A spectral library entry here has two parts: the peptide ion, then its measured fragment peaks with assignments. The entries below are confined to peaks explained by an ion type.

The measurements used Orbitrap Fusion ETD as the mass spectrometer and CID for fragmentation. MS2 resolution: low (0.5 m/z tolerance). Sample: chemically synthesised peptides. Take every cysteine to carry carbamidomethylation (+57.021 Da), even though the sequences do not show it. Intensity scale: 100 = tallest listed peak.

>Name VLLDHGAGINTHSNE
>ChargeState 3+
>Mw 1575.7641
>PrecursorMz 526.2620
Product m/z;abundance %;annotation
185.2;7.9;a2
213.1;9.4;b2
382.3;2.3;b8++
587.3;2.4;y5
674.2;23.9;y13-H2O++ or y13-NH3++
683.1;100.0;y13++
701.3;11.7;y6
702.2;4.9;y6 isotope
715.6;14.4;b14++
739.3;5.1;y14++
763.4;4.2;b8
764.4;1.9;b8 isotope
END
Reliability: 0.99

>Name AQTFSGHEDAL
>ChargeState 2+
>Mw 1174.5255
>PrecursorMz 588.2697
Product m/z;abundance %;annotation
183.1;3.4;b2-NH3
200.1;6.0;b2
301.1;4.5;b3
522.8;19.8;b10++
579.1;100.0;p-H2O++
641.3;5.3;y6
728.4;11.2;y7
729.4;3.4;b7
875.4;12.8;y8
876.5;4.1;y8 isotope
958.4;3.9;y9-H2O
973.3;7.0;b9
976.4;34.4;y9
977.5;8.5;y9 isotope
1044.4;8.7;b10
END
Reliability: 0.99

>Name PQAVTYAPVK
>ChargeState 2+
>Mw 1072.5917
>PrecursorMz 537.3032
Product m/z;abundance %;annotation
198.1;4.2;a2
226.1;32.1;b2
269.1;4.3;a3
279.1;3.4;b3-H2O
297.1;20.4;b3
343.2;12.2;y3
368.2;6.9;a4
396.2;14.9;b4
414.3;8.7;y4
480.2;8.7;b5-NH3
497.2;4.3;b5
528.0;40.0;p-H2O++
577.3;11.6;y5
678.4;38.6;y6
679.3;6.1;y6 isotope
713.4;5.4;b7-H2O
731.4;7.3;b7
777.5;31.1;y7
778.5;6.3;y7 isotope
848.5;100.0;y8
849.5;19.4;y8 isotope
927.4;5.8;b9
976.6;8.2;y9
END
Reliability: 0.99

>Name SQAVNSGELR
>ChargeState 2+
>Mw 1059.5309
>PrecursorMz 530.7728
Product m/z;abundance %;annotation
199.0;5.9;b2-NH3
216.1;36.0;b2
287.2;35.4;b3
288.2;13.8;y2
358.2;12.1;a4
369.2;3.4;b4-NH3
386.2;22.1;b4
387.1;3.8;b4 isotope
417.2;5.7;y3
474.3;19.7;y4
475.3;5.8;y4 isotope
483.3;4.6;b5-NH3
500.3;9.1;b5
521.5;41.4;p-H2O++
561.3;17.5;y5
562.2;3.8;y5 isotope
587.2;6.4;b6
675.3;73.1;y6
676.3;17.9;y6 isotope
773.3;3.8;b8
774.4;41.6;y7
775.4;11.7;y7 isotope
845.4;100.0;y8
846.4;29.2;y8 isotope
886.4;3.4;b9
END
Reliability: 0.99